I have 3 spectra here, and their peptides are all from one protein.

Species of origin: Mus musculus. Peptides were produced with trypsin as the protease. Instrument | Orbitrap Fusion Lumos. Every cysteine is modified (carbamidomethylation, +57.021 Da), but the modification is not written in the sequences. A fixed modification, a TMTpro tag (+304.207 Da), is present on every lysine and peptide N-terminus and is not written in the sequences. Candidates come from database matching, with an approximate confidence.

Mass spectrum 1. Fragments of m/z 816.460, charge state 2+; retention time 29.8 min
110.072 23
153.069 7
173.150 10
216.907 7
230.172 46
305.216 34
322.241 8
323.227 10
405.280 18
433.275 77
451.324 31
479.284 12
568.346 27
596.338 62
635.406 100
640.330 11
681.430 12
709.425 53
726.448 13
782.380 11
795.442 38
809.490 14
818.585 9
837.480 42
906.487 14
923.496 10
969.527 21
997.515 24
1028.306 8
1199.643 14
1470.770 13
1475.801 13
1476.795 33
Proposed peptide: QYLQCPSK [99%]
Fragment matches: 451.324 = y1, 635.406 = y3, 795.442 = y4, 923.496 = y5, 1199.643 = y7, 433.275 = b1, 596.338 = b2, 709.425 = b3, 837.480 = b4, 997.515 = b5, 405.280 = a1, 568.346 = a2, 681.430 = a3, 809.490 = a4, 305.216 = whole tag

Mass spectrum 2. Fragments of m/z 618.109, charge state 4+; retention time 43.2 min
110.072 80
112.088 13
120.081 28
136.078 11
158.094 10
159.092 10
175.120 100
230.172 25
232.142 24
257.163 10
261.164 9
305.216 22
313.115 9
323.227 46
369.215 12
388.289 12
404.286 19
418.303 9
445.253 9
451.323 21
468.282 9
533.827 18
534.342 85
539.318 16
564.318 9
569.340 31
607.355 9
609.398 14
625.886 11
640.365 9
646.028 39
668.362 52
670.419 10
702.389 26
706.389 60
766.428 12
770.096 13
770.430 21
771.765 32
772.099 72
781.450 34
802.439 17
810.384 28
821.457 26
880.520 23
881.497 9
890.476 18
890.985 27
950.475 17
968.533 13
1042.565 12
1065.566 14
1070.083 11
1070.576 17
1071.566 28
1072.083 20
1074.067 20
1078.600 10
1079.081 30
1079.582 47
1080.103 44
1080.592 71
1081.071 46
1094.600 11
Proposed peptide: KEAEALLREDGDFLVR [99%]
Fragment matches: 175.120 = y1, 534.342 = y4, 706.389 = y6, 950.475 = y8, 702.389 = y12++, 802.439 = y14++, 533.827 = b4++, 569.340 = b5++, 625.886 = b6++, 968.533 = b12++, 646.028 = b12+++, 158.094 = y1-NH3, 257.163 = y2-NH3, 112.088 = immonium R-NH3, 120.081 = immonium F, 305.216 = whole tag

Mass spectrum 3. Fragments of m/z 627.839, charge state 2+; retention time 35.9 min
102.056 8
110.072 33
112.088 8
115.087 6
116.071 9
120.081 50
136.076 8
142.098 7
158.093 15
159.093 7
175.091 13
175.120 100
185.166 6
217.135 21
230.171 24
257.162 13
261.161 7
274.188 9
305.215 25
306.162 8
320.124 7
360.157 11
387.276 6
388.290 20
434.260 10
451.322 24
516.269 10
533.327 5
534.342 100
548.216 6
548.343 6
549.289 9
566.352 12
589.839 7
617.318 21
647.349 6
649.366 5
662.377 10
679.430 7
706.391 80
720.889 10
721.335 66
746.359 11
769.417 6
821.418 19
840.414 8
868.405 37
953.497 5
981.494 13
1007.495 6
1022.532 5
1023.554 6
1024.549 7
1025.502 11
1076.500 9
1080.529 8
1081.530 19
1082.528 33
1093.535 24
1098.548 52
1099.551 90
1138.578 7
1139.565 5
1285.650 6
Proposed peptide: EDGDFLVR [99%]
Fragment matches: 175.120 = y1, 274.188 = y2, 387.276 = y3, 534.342 = y4, 649.366 = y5, 706.391 = y6, 821.418 = y7, 434.260 = b1, 549.289 = b2, 721.335 = b4, 868.405 = b5, 981.494 = b6, 158.093 = y1-NH3, 257.162 = y2-NH3, 840.414 = a5, 953.497 = a6, 261.161 = internal FL, 320.124 = internal GDF, 102.056 = immonium E, 112.088 = immonium R-NH3, 120.081 = immonium F, 305.215 = whole tag

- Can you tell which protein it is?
  SHC-transforming protein 3 (Shc3, Q61120).

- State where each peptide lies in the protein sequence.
  QYLQCPSK (187-194), KEAEALLREDGDFLVR (387-402), EDGDFLVR (395-402).

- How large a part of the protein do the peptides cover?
  Coverage = 24/474 residues = 5%.